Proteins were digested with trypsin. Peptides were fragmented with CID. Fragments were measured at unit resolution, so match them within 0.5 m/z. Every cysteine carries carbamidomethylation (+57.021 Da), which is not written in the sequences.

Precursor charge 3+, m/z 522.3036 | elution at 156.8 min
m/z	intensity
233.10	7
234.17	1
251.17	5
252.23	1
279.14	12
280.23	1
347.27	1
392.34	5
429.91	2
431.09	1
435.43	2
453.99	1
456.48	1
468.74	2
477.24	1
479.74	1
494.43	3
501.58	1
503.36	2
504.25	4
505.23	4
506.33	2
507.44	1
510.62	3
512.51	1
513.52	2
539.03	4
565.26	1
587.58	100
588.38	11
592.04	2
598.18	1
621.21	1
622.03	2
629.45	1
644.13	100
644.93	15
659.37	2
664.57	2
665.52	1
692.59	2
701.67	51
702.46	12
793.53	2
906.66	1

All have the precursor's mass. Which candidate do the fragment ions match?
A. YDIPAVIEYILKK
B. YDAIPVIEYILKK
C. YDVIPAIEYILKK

A fits best. b and y ions matched: 14 for A, 11 for B and 11 for C.

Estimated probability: 99%
Matched peaks: 587.58 is y10++ | 644.13 is y11++ | 701.67 is y12++ | 279.14 is b2+ | 392.34 is b3+ | 539.03 is y9++ | 494.43 is y8-H2O++ | 429.91 is y11+++ | 793.53 is y6+ | 692.59 is y12-H2O++